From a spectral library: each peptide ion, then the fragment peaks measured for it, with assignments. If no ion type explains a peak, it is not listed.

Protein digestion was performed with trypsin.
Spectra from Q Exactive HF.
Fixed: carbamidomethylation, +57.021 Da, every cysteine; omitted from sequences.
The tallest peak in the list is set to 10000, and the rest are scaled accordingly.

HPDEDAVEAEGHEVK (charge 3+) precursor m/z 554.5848
BEGIN PEAKS
129.103 (3573) <y(1)-H2O+>;
147.113 (3353) <y(1)+>;
235.119 (5234) <b(2)+>;
324.127 (2918) <b(6)-H2O++>;
569.302 (6629) <y(5)+>;
594.219 (4531) <b(5)+>;
647.245 (6346) <b(6)-H2O+>;
665.254 (10000) <b(6)+>;
764.318 (5335) <b(7)+>;
769.382 (4972) <y(7)+>;
898.414 (5061) <y(8)+>
END PEAKS
Posterior probability: 99%

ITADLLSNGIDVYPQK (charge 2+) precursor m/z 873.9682
BEGIN PEAKS
136.076 (819) <imm Y>;
147.113 (1179) <y(1)+>;
187.146 (1360) <a(2)+>;
197.128 (1278) <b(2)-H2O+>;
215.138 (1838) <b(2)+>;
275.167 (798) <y(2)+>;
288.118 (1613) <internal TAD>;
300.156 (634) <internal ADL>;
372.223 (10000) <y(3)+>;
401.204 (3247) <b(4)+>;
486.289 (1035) <a(5)+>;
496.273 (2014) <b(5)-H2O+>;
514.291 (1965) <b(5)+>;
535.284 (3175) <y(4)+>;
634.350 (1054) <y(5)+>;
749.370 (1781) <y(6)+>;
919.498 (1708) <y(8)+>;
1033.525 (2022) <y(9)+>;
1120.557 (3744) <y(10)+>;
1216.616 (812) <y(11)-NH3+>;
1233.646 (2634) <y(11)+>
END PEAKS
Posterior probability: 99%